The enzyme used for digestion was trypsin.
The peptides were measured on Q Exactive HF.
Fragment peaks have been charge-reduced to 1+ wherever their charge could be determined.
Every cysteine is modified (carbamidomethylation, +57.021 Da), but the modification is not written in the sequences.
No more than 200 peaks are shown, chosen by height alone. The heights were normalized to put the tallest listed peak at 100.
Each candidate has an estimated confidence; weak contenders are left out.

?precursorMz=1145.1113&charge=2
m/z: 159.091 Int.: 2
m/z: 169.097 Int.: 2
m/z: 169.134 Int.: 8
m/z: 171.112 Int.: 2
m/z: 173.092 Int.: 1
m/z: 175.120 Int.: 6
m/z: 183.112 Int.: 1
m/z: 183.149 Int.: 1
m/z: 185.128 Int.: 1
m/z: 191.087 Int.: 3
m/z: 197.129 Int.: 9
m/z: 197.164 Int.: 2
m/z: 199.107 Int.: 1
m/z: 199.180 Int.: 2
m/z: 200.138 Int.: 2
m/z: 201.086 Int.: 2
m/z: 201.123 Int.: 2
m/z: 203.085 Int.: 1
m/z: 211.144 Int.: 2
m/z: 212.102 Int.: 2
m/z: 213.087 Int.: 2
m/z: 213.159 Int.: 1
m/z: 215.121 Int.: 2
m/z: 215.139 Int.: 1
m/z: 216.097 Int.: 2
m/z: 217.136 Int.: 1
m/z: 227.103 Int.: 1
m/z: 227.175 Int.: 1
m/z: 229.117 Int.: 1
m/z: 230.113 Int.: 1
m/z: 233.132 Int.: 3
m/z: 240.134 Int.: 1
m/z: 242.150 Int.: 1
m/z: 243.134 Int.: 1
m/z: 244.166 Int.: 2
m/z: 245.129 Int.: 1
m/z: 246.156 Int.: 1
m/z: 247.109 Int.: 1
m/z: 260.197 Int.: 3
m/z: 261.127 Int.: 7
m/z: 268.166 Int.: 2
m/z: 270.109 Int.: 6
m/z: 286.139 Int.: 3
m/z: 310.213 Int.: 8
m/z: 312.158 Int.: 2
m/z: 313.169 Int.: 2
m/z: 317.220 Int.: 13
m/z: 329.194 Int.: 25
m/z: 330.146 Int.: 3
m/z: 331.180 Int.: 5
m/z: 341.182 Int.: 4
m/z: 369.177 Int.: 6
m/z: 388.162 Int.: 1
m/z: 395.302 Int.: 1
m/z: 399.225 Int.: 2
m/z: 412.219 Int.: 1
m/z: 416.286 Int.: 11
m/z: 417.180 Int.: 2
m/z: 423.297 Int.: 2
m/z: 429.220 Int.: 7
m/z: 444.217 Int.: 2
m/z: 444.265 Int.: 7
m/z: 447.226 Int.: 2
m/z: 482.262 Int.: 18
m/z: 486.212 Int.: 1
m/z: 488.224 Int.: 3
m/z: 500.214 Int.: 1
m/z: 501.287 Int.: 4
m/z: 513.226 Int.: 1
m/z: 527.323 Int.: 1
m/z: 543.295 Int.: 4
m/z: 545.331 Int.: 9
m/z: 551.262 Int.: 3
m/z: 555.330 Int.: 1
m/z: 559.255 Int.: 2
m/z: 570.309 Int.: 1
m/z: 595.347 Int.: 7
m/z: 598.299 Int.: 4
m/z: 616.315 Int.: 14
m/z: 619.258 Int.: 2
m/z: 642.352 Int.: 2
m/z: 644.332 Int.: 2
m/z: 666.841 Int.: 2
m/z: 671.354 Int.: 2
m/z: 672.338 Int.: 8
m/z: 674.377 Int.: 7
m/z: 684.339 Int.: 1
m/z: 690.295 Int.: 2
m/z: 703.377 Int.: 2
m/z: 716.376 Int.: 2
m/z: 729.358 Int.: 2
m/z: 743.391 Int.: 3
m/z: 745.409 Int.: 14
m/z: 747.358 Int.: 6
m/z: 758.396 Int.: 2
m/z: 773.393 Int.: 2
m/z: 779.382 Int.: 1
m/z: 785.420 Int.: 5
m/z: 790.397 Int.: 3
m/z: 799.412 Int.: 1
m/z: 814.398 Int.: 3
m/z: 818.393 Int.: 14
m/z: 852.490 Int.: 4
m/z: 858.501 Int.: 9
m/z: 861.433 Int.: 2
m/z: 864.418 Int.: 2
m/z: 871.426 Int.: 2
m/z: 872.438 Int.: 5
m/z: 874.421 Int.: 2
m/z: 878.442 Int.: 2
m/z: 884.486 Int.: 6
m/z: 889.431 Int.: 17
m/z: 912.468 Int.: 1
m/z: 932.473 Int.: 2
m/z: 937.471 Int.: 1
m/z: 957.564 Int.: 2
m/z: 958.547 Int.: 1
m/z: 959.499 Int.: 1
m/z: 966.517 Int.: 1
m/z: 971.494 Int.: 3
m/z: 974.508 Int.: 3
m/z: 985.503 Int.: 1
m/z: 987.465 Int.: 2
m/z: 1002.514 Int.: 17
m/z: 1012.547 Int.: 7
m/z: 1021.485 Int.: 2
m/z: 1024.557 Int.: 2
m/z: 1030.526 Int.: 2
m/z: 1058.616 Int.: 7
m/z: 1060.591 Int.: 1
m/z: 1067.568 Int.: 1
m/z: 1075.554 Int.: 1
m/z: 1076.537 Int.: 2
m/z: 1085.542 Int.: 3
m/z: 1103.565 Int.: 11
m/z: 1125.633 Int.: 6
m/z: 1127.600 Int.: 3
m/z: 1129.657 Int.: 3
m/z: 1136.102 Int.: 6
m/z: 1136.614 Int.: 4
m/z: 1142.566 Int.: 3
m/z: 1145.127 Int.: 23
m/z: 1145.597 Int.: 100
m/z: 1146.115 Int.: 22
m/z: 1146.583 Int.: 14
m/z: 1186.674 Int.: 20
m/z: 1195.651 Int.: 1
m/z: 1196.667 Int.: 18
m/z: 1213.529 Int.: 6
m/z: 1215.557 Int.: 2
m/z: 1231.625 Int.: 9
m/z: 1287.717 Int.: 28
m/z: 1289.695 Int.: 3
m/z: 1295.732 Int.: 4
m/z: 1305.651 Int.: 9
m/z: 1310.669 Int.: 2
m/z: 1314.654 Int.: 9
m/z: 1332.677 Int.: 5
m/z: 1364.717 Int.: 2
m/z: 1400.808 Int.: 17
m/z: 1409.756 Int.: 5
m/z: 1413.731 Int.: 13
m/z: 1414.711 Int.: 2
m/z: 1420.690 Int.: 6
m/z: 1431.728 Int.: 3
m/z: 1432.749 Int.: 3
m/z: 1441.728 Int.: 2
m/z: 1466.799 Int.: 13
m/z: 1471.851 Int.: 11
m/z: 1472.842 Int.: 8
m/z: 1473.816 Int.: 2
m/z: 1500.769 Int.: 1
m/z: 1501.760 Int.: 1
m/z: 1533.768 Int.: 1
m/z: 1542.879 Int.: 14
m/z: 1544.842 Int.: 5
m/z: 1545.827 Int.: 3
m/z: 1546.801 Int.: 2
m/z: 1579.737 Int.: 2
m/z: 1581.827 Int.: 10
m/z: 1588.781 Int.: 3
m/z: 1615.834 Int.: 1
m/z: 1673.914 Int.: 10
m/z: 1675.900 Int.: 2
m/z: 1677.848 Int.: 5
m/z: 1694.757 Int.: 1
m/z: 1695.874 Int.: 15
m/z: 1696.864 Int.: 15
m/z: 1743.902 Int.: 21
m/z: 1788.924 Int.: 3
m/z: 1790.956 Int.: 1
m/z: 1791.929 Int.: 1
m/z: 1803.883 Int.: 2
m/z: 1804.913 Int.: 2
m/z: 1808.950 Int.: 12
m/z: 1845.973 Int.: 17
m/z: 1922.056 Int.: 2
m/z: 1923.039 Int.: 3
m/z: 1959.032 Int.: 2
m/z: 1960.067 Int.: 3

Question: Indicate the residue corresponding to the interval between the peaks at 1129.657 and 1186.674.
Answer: A gap of 57.017 fits glycine (G), residue mass 57.021.

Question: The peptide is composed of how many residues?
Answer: It has 23 residues.

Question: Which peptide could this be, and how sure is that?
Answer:
- KAMLGDMAALTGATVIAEEVGLK | confident, 99%

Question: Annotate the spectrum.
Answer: 171.112 [internal-LG], 173.092 [internal-AT], 183.112 [b2-NH3], 185.128 [internal-AL], 197.129 [internal-LT-H2O], 200.138 [b2], 201.086 [internal-AE], 201.123 [internal-TV], 203.085 [internal-AM], 212.102 [internal-TGA-H2O], 213.159 [internal-VI], 215.139 [internal-LT], 229.117 [internal-EV], 230.113 [internal-TGA], 260.197 [y2], 286.139 [internal-LGD], 313.169 [b3-H2O], 317.220 [y3], 331.180 [b3], 399.225 [internal-EVGL], 416.286 [y4], 417.180 [internal-MLGD], 444.265 [b4], 501.287 [b5], 527.323 [y5-H2O], 545.331 [y5], 598.299 [b6-H2O], 616.315 [b6], 666.841 [b14^2], 674.377 [y6], 716.376 [b15^2], 729.358 [b7-H2O], 745.409 [y7], 747.358 [b7], 790.397 [a8], 818.393 [b8], 858.501 [y8], 861.433 [a9], 871.426 [b9-H2O], 889.431 [b9], 937.471 [b19^2], 957.564 [y9], 985.503 [b10-NH3], 1002.514 [b10], 1058.616 [y10], 1085.542 [b11-H2O], 1103.565 [b11], 1129.657 [y11], 1136.102 [precursor-H2O^2], 1142.566 [b12-H2O], 1186.674 [y12], 1231.625 [b13], 1287.717 [y13], 1314.654 [b14-H2O], 1332.677 [b14], 1400.808 [y14], 1413.731 [b15-H2O], 1414.711 [b15-NH3], 1431.728 [b15], 1471.851 [y15], 1472.842 [y15 M+1], 1542.879 [y16], 1544.842 [b16], 1673.914 [y17], 1788.924 [y18], 1845.973 [y19], 1959.032 [y20]